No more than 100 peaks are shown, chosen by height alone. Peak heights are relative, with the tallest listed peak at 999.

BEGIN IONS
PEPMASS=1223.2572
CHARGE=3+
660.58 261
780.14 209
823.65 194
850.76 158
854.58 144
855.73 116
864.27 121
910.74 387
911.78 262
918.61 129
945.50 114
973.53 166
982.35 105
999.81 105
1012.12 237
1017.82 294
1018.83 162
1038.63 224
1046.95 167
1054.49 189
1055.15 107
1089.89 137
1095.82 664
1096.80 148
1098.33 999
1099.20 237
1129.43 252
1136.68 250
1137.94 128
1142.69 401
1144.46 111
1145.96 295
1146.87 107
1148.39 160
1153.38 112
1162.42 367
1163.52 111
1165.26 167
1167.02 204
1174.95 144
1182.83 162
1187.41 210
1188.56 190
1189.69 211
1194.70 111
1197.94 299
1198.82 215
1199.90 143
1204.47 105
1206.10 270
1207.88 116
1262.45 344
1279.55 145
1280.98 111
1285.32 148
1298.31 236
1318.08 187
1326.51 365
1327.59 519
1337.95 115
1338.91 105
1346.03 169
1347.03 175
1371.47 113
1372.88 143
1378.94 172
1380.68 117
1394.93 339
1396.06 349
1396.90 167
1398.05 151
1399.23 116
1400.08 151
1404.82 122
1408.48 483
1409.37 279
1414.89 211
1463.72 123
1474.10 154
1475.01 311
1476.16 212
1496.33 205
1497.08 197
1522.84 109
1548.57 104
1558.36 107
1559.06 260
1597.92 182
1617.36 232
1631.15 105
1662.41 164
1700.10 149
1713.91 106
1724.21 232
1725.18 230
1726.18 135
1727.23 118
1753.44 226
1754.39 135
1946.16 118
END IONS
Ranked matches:
1) ILPITSTGAYGAEAQSYGTSAAYGGGQGQSYGQQTVK (0.90)
Theoretical neutral mass: 3666.7438 Da
Error: +1.6 ppm
From protein: Uncharacterized protein (SELMODRAFT_140053, D8QNI7)
Protein's organism: Selaginella moellendorffii
Precursor neutral mass: 3666.750 Da
Order not shown by the fragments: I1-Y10, G11-A12, S16-S20, A21-Y23, G26-Q27, G32-K37
Marked peaks:
- 660.58: y6
- 823.65: y7
- 850.76: y17^2
- 910.74: y8
- 911.78: y8 13C
- 999.81: b10-H2O
- 1017.82: b10
- 1018.83: b10 13C
- 1038.63: y9
- 1095.82: y10
- 1096.80: y10 13C
- 1098.33: y22^2
- 1137.94: b23^2
- 1162.42: y23^2
- 1194.70: b25^2
- 1197.94: y24^2
- 1262.45: y25^2
- 1280.98: y12
- 1326.51: y27^2
- 1337.95: y13
- 1338.91: y13 13C
- 1346.03: b14
- 1347.03: b14 13C
- 1394.93: y14
- 1396.06: y14 13C
- 1700.10: y17

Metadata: The sample is from Selaginella moellendorffii. Sample details: run type: fraction series; material: green tissue; extract: native protein extract, size exclusion chromatography; fraction: SEC fraction 03. Digestion was done with trypsin. The spectra were recorded on Orbitrap Fusion Lumos. MS2 resolution: low (0.5 m/z tolerance).